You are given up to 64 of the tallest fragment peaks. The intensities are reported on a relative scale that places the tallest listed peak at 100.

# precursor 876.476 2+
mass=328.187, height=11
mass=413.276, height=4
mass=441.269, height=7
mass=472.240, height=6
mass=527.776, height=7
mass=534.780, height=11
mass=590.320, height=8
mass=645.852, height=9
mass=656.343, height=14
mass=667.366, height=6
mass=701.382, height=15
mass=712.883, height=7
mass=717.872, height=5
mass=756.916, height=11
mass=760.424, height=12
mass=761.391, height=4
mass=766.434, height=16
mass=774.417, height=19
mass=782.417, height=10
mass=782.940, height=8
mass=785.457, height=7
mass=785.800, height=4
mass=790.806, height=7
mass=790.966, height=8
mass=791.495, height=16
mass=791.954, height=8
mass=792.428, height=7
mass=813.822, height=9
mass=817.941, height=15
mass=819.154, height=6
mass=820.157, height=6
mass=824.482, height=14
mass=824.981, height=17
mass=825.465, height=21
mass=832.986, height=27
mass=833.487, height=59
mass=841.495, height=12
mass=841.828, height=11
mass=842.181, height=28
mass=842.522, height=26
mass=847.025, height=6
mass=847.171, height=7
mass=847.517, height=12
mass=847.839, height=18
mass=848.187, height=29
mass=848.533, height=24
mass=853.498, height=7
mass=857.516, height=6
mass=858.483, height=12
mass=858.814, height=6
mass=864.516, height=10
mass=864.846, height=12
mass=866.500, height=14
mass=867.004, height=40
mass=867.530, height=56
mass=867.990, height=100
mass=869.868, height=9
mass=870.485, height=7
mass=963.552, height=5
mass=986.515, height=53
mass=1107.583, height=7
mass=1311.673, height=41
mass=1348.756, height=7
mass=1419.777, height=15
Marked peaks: 760.424 -> y7, 986.515 -> y9, 1311.673 -> y12, 656.343 -> y12++, 712.883 -> y13++, 328.187 -> b3, 441.269 -> b4, 766.434 -> b7, 1348.756 -> b12, 1419.777 -> b13, 774.417 -> b14++, 817.941 -> b15++, 761.391 -> y14-H2O++, 701.382 -> b13-H2O++, 413.276 -> a4
Proposed peptide: VLDLPDLPEDKLAQSV (0.99)
Modified residues: none | Formula: C78H130N18O27 | Calculated mass: 1750.9353 Da | Protein: Hypoxia up-regulated protein 1 (HYOU1, Q9Y4L1) | Residues: 705-720 | Organism: Homo sapiens | Residues whose order the peaks leave open: V1-D3, P5-L7, P8-E9, D10-L12

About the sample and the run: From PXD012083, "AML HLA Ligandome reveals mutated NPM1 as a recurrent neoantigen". Sample: Homo sapiens. Recorded for this sample: material: peripheral blood mononuclear cells; clinical group: acute myeloid leukemia; extract: HLA-bound peptides (immunoprecipitation). Prep note: protease digestion skipped. Dissociation method: CID.